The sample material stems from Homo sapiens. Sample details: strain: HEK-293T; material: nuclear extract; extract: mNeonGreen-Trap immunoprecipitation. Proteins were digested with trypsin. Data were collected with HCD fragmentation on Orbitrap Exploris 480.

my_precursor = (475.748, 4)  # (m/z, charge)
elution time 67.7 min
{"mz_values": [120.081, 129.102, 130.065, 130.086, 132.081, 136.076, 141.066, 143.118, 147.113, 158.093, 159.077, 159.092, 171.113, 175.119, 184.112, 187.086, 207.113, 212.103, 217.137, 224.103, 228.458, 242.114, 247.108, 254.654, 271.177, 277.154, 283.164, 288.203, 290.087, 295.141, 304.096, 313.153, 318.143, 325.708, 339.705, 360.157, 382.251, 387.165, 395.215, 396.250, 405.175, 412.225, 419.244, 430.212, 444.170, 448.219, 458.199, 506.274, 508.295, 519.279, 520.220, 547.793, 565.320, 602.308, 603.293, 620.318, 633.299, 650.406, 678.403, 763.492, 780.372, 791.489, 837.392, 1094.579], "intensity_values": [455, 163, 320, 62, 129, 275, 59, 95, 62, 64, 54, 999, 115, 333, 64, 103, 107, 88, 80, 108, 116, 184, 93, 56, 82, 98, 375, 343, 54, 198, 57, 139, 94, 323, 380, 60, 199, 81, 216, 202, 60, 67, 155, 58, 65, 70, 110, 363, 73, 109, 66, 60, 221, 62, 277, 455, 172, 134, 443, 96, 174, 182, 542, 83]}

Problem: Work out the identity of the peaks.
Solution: 175.119 y1, 288.203 y2, 419.244 y3, 506.274 y4, 620.318 y5, 395.215 b3, 508.295 b4, 254.654 b4^2+, 565.320 b5, 283.164 b5^2+, 678.403 b6, 339.705 b6^2+, 791.489 b7, 396.250 b7^2+, 519.279 b9^2+, 1094.579 b10, 547.793 b10^2+, 158.093 y1-17, 271.177 y2-17, 602.308 y5-18, 603.293 y5-17, 650.406 a6, 763.492 a7, 143.118 int. LG-28, 171.113 int. LG, 304.096 int. MDG, 360.157 int. IMD, 159.092 imm W

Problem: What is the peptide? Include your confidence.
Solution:
  RTHLGLIMDGWNSMIR (99%)